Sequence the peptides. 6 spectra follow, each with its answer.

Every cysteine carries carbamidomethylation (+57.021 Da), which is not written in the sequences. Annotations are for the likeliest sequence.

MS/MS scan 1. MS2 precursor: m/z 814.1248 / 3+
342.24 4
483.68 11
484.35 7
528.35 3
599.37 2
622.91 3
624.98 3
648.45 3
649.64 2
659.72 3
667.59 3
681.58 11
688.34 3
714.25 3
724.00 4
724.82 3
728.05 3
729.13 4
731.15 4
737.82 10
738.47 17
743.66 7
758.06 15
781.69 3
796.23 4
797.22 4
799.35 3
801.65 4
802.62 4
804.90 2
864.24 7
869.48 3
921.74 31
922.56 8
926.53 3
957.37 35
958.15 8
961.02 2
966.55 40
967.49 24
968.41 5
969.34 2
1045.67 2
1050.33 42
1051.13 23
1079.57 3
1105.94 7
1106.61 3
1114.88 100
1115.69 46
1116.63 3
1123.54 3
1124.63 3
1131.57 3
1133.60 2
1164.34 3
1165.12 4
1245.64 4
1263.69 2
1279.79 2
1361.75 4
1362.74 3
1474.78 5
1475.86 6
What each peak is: y(9) (869.48) | y(10) +P (966.55) | y(10)^2 (483.68) | y(11) +I (1079.57) | y(15)^2 (758.06) | y(17)^2 +IV (864.24) | y(18)^2 +D (921.74) | y(19)^2 +A (957.37) | y(20)^2 +W (1050.33) | y(21)^2 +E (1114.88) | y(22)^2 +V (1164.34) | b(3) +IVE (342.24) | b(5) +WA (599.37) | b(6) +D (714.25) | b(8) +IV (926.53) | b(11)^2 +NAH (624.98) | b(12) +I (1361.75) | b(12)^2 (681.58) | b(13) +I (1474.78) | b(13)^2 (737.82) | y(10) iso1 (967.49) | b(12) iso1 (1362.74)
Sequence: IVEWADIVNAHIIPGPGIIDGLK
Posterior probability: 0.99

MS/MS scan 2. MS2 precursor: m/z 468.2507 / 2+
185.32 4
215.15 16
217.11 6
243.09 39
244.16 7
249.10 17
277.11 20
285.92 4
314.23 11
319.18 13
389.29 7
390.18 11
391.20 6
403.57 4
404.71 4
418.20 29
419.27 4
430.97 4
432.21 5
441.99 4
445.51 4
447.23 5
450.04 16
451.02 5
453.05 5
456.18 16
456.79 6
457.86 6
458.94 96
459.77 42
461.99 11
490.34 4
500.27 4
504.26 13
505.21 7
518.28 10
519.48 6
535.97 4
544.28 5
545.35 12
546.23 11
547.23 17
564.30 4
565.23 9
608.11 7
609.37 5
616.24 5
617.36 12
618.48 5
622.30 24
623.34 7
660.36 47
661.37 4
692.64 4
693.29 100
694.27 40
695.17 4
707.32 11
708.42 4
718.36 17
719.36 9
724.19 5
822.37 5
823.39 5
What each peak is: y(3) +SGR (319.18) | y(4) +V (418.20) | y(5) +F (565.23) | y(6) +G (622.30) | y(7) +A (693.29) | y(8) +E (822.37) | b(2) +IE (243.09) | b(3) +A (314.23) | b(5) +GF (518.28) | b(6) +V (617.36) | b(5)-18 (500.27) | a(2) or y(2)-17 (215.15) | prec-18^2 (458.94) | y(4) iso1 (419.27) | b(6) iso1 (618.48) | y(6) iso1 (623.34) | y(7) iso1 (694.27)
Sequence: IEAGFVSGR
Posterior probability: 0.99

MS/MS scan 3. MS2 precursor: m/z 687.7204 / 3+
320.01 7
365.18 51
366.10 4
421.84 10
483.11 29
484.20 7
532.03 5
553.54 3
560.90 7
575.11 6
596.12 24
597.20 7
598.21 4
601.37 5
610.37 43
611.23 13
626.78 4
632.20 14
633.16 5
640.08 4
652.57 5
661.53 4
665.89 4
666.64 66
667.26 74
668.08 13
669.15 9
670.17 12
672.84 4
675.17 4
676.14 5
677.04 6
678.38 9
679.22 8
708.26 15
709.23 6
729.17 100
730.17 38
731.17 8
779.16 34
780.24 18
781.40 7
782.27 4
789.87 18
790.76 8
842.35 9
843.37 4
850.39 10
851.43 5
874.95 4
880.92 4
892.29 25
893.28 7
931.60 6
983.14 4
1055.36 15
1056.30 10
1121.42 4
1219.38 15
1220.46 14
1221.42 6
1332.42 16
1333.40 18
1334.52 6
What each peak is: y(6) (575.11) | y(7) +G (632.20) | y(8) +P (729.17) | y(8)^2 (365.18) | y(9) +I (842.35) | y(9)^2 (421.84) | y(14)^2 (677.04) | y(16)^2 +PE (789.87) | y(18)^2 +GL (874.95) | y(19)^2 +L (931.60) | b(5) (483.11) | b(11)^2 (560.90) | b(12) +V (1219.38) | b(12)^2 (610.37) | b(13) +I (1332.42) | b(13)^2 (667.26) | b(12)-18^2 (601.37) | b(5) iso1 (484.20) | y(7) iso1 (633.16) | y(8) iso1 (730.17) | y(9) iso1 (843.37) | b(12) iso1 (1220.46)
Sequence: AQLGLPELQLGVIPGGGGTQR
Posterior probability: 0.90

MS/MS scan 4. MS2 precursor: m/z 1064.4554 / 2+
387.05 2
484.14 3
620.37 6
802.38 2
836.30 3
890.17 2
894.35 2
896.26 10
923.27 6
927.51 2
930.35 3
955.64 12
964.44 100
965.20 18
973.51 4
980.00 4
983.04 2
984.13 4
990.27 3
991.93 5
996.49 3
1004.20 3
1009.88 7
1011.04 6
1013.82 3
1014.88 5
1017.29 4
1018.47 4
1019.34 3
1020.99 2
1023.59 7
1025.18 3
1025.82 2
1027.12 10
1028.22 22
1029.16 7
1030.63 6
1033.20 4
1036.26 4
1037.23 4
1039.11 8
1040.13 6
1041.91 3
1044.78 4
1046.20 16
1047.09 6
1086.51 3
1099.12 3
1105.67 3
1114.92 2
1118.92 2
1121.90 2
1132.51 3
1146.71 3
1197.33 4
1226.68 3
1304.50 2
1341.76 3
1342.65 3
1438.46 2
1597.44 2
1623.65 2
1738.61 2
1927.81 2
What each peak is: y(5) (620.37) | y(7) +SE (836.30) | y(8) +S (923.27) | y(18)^2 (964.44) | y(19)^2 +V (1013.82) | y(3)-18 (387.05) | y(18)-18^2 (955.64)
Sequence: TVPDTTTDTDSASSESQEEK
Posterior probability: 0.90

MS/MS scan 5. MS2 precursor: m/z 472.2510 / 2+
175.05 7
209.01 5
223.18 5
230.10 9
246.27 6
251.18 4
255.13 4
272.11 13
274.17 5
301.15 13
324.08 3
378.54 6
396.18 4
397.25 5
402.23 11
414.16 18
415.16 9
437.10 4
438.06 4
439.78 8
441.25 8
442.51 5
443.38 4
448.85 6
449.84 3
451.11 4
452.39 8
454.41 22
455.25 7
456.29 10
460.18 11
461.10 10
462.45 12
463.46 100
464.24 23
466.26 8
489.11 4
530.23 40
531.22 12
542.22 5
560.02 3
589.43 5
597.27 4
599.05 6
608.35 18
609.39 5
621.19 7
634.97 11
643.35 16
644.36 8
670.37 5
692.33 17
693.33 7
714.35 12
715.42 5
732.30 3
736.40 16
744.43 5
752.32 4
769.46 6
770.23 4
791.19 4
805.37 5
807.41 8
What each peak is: y(1) +R (175.05) | y(2) +V (274.17) | y(3) +Q (402.23) | y(4) +Q (530.23) | y(5) +I (643.35) | y(6) +A (714.35) | b(2) +DN (230.10) | b(3) +A (301.15) | b(4) +I (414.16) | b(5) +Q (542.22) | b(6) +Q (670.37) | b(7) +V (769.46) | b(4)-18 (396.18) | b(7)-17 (752.32) | prec-18^2 (463.46) | y(4) iso1 (531.22) | y(5) iso1 (644.36) | y(6) iso1 (715.42)
Sequence: DNAIQQVR
Posterior probability: 0.99

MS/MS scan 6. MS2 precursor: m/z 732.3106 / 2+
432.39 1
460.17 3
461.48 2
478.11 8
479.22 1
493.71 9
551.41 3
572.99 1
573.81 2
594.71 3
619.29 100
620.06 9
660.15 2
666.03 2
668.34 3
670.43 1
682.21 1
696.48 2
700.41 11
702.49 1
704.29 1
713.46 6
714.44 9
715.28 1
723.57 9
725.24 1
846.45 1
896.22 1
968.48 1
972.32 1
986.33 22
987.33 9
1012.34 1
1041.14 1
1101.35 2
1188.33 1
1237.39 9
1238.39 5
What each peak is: y(11) (1237.39) | y(11)^2 (619.29) | b(5)-17 (551.41) | prec-18^2 (723.57) | y(11) iso1 (1238.39)
Sequence: LIPEDDDSSSDDR
Posterior probability: 0.90

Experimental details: Sample: Ceratopteris richardii. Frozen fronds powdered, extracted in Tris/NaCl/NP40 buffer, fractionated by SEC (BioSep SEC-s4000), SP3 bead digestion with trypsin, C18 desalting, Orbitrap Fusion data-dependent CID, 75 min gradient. For digestion, trypsin was used. Instrument: Orbitrap Fusion. Fragments were measured at unit resolution, so match them within 0.5 m/z.